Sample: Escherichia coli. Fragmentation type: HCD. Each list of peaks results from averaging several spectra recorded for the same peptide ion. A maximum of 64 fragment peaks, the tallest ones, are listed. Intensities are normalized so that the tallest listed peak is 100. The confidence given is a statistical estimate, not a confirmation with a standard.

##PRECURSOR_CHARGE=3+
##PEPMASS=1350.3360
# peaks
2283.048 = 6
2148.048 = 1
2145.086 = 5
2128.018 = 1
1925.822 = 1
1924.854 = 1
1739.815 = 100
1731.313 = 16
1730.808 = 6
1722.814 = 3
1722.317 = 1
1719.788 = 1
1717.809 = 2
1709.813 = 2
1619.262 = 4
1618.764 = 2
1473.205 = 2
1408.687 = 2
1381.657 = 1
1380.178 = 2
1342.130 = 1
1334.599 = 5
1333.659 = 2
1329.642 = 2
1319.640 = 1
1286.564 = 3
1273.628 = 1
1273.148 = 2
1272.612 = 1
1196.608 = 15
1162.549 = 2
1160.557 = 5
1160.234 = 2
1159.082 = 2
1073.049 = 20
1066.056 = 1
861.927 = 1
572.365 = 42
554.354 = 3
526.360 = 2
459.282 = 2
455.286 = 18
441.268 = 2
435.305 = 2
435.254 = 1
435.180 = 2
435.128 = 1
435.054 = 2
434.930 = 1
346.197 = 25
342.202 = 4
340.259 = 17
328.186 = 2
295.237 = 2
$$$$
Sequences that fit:
#1 EIATRLEYQWTNNIGDAHTIGTRPDNGMLSLGVSYR (probable)
Theoretical neutral mass: 4047.9861 Da
Backbone bonds with an ion: 11 of 35
From protein: Outer membrane protein A (ompA, P0A910)
Taxon: Escherichia coli
Residues the ladder does not order: E1-R5, L6-E7, Y8-Q9, N13-I14, G15-D16, A17-I20, G21-R23, P24-D25, N26-R36
Marked peaks: y11 (1196.608), y13 +PD (1408.687), y16 +GTR (1722.814), y16^2 (861.927), y20 (2145.086), y20^2 (1073.049), y22^2 +GD (1159.082), y24^2 +NI (1272.612), y25^2 +N (1329.642), y26^2 +T (1380.178), y27^2 +W (1473.205), y29^2 +YQ (1618.764), y31^2 +LE (1739.815), y20-NH3 (2128.018), y31-H2O^2 (1730.808), y31-NH3^2 (1731.313), b10-NH3 (1273.628), y29^2 M+1 (1619.262)